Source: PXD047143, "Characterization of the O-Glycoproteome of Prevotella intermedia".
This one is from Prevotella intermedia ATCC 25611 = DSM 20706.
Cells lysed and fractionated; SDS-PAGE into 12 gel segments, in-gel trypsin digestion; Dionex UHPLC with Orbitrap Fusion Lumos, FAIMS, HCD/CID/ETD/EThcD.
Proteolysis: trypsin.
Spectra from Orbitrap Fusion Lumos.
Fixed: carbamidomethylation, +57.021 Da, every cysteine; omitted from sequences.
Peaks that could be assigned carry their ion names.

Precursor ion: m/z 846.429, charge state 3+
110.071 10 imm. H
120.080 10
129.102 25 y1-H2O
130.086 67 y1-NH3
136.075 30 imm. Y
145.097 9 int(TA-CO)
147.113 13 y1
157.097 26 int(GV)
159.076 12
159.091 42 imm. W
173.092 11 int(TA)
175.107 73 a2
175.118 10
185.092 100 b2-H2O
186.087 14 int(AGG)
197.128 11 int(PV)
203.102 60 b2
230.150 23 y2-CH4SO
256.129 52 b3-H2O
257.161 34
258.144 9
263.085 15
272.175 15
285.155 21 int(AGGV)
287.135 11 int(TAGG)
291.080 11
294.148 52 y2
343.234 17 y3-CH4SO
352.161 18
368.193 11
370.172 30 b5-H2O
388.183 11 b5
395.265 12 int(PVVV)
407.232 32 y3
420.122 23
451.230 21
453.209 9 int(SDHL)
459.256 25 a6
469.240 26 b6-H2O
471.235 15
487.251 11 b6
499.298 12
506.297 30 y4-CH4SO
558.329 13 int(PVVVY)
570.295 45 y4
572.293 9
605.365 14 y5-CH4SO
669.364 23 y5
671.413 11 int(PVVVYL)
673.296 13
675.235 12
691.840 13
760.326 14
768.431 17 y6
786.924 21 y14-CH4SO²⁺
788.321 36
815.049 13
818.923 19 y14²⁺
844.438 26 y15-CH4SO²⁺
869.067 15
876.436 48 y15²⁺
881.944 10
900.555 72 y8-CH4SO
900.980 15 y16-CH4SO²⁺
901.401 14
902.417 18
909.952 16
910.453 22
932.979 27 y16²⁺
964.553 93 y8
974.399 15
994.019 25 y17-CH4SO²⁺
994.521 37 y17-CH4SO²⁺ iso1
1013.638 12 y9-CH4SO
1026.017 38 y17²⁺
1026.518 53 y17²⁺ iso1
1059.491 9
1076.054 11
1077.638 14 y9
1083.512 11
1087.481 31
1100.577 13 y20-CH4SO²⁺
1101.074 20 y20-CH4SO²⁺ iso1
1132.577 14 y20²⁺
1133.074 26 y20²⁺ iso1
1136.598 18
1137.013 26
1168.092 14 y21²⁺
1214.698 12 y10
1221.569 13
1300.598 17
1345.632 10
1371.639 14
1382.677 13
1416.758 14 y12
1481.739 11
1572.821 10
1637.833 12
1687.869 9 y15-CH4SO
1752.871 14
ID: TTAGGVWLDGYSDHLPVVVYLM(ox)K (very high)
PTMs: oxidation on M22 | Share of listed intensity explained: 71% | Bonds covered: 17 of 22 | Order not shown by the fragments: G10-Y11, S12-D13, P16-V17